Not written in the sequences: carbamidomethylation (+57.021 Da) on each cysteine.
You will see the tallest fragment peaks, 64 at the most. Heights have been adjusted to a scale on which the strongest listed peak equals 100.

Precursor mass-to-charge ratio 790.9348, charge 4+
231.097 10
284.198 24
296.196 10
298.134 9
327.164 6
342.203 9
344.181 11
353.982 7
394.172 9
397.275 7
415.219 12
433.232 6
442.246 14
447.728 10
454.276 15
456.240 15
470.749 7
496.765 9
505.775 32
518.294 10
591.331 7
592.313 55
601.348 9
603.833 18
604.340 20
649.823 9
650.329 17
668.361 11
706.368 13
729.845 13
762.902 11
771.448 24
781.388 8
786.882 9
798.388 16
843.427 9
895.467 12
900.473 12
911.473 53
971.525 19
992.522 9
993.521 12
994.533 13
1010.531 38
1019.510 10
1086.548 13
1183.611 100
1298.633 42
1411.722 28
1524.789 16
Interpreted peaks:
m/z 454.28: y4+
m/z 601.35: y5+
m/z 771.45: y7+
m/z 971.53: y9+
m/z 1086.55: y10+
m/z 1183.61: y11+
m/z 592.31: y11++
m/z 1298.63: y12+
m/z 649.82: y12++
m/z 1411.72: y13+
m/z 706.37: y13++
m/z 1524.79: y14+
m/z 762.90: y14++
m/z 798.39: b7+
m/z 911.47: b8+
m/z 456.24: b8++
m/z 1010.53: b9+
m/z 505.78: b9++
m/z 447.73: b8-NH3++
m/z 992.52: b9-H2O+
m/z 993.52: b9-NH3+
m/z 496.77: b9-H2O++
m/z 603.83: b11-H2O++
m/z 668.36: b12-H2O++
m/z 231.10: internal TE
m/z 284.20: internal LAV
m/z 342.20: internal ILD
m/z 344.18: internal LTE
m/z 415.22: internal TELA
m/z 604.34: b11-H2O++ iso1
m/z 994.53: b9-NH3+ iso1
Potential peptides: {"QQHYLAGLVLTELAVILDPDAEGLFGLHK": "90%"}
Modifications: none; Molecular formula: C146H230N36O42; Calculated mass: 3159.6968 Da; Error: +4.2 ppm; Explained intensity: 79%; Bonds covered: 12 of 28; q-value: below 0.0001; From protein: Dedicator of cytokinesis protein 7 (DOCK7, Q96N67); Observed mass: 3159.710 Da; Residues the ladder does not order: Q1-G7, L10-V15, A21-E22, G23-L24, G26-K29

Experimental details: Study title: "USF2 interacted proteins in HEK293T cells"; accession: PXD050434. Derived from Homo sapiens. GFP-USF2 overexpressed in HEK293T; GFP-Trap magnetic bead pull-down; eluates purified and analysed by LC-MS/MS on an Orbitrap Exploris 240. Sample conditions: strain: HEK293T; material: cells; genotype: overexpression of GFP-USF2; treatment: GFP-Trap pull-down (bait GFP-USF2); extract: GFP-Trap eluate. Digest: trypsin. Instrument and fragmentation method: Orbitrap Exploris 240, HCD.